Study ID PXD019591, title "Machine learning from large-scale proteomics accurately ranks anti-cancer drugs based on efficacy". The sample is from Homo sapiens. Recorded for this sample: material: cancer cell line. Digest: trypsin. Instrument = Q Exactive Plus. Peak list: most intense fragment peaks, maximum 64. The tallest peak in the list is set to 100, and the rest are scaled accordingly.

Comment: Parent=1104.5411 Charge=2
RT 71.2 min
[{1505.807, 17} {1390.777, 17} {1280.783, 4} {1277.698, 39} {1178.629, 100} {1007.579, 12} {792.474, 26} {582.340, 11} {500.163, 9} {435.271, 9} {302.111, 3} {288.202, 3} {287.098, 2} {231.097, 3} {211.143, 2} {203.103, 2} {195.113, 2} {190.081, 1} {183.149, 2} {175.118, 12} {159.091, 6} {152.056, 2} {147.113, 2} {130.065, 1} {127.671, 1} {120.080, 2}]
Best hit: TEDGNWDLVGNNTPIFFIR, high, 99%
Modifications: none
Monoisotopic mass: 2207.0647 Da
Error: +1.3 ppm
Precursor neutral mass: 2207.068 Da
Ion assignments:
- imm(F), 120.080
- imm(W), 159.091
- y1, 175.118
- int. PI-CO, 183.149
- a2, 203.103
- int. PI, 211.143
- b2, 231.097
- int. DGN, 287.098
- y2, 288.202
- int. WD, 302.111
- y3, 435.271
- b5-NH3, 500.163
- y4, 582.340
- y6, 792.474
- y10, 1178.629
- y11, 1277.698
- y12, 1390.777
- y13, 1505.807